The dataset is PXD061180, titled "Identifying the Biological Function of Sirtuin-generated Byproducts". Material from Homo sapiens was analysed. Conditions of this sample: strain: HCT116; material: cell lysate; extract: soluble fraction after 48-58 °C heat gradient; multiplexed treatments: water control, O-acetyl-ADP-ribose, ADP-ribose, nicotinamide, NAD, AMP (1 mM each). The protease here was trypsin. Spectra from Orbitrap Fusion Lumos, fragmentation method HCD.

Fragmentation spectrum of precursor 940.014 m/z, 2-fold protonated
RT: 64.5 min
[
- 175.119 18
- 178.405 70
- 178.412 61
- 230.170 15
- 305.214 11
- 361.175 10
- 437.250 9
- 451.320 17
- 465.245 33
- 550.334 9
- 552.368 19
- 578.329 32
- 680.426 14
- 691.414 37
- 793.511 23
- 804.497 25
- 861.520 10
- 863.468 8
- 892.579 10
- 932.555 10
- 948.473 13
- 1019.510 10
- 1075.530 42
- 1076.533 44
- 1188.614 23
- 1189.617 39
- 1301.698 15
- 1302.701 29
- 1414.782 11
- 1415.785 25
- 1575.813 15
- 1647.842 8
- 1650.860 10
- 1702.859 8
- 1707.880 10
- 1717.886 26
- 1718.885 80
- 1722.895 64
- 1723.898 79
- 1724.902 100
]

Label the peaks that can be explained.
175.12 = y1 | 1075.53 = y11 | 1188.61 = y12 | 1301.70 = y13 | 1414.78 = y14 | 465.25 = b1 | 578.33 = b2 | 691.41 = b3 | 804.50 = b4 | 861.52 = b5 | 932.56 = b6 | 437.25 = a1 | 550.33 = a2 | 305.21 = cleaved tag | 1076.53 = y11 isotope

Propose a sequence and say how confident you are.
#1 [+304.2071]-C[+57.0215]LLLGAGTLGC[+57.0215]NVAR - confident

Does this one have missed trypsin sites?
No missed sites.